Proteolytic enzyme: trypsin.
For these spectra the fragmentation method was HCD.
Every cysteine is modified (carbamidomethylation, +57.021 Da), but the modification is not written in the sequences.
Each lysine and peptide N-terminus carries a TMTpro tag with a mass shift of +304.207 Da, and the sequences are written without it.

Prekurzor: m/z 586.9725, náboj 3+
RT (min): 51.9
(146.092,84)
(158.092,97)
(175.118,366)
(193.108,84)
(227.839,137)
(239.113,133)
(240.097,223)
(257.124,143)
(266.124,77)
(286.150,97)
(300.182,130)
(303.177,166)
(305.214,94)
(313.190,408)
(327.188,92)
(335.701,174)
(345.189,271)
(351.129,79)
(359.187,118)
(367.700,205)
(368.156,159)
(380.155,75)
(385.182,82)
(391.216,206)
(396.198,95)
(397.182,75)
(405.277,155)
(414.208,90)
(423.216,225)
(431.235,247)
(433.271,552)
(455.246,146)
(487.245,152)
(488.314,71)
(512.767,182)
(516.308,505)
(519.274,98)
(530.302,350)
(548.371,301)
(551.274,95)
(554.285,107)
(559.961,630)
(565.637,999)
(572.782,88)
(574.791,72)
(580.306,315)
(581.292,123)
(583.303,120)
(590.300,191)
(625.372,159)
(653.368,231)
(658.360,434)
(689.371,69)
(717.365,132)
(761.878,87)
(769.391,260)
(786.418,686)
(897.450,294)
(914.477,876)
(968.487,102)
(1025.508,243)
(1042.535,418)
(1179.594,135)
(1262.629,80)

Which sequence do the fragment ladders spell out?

Precursor: m/z 586.9725; charge: 3+; neutral mass: 1757.896 Da.

y ladder as read from the C-terminus, with water plus a proton (19.018) as the base:
y1 175.118: +156.100 = R
y2 303.177: +128.059 = Q
y3 431.235: +128.058 = Q
y4 530.302: +99.067 = V
y5 658.360: +128.058 = Q
y6 786.418: +128.058 = Q
y7 914.477: +128.059 = Q
y8 1042.535: +128.058 = Q
y9 1179.594: +137.059 = H
Spacing between the final y ion and MH+: 579.31 = a gap consistent with M(+15.99) + Q, after taking off the terminal +304.21

The b series goes from the N-terminus, and its starting value is a proton (1.007):
b1 433.271: +432.264 = Q with the terminal +304.21
b2 580.306: +147.035 = M(+15.99)
b3 717.365: +137.059 = H

Sequence matched: QM(ox)HQQQQVQQR (theoretical mass 1757.892 Da).

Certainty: 0.99
Peak assignments:
565.637 parent-CH4SO³⁺
914.477 y7
786.418 y6
433.271 b1
516.308 b2-CH4SO
658.360 y5
1042.535 y8
175.118 y1
530.302 y4
580.306 b2
897.450 y7-NH3
769.391 y6-NH3
431.235 y3
1025.508 y8-NH3
653.368 b3-CH4SO
423.216 b4²⁺
590.300 y9²⁺
303.177 y2
405.277 a1
487.245 b5²⁺
257.124 internal-QQ
1179.594 y9
717.365 b3
581.292 parent-NH3³⁺
359.187 b3²⁺
286.150 y2-NH3
158.092 y1-NH3
551.274 b6²⁺
305.214 intact tag
414.208 y3-NH3
385.182 internal-QQQ
1262.629 y10-CH4SO
266.124 internal-HQ
689.371 a3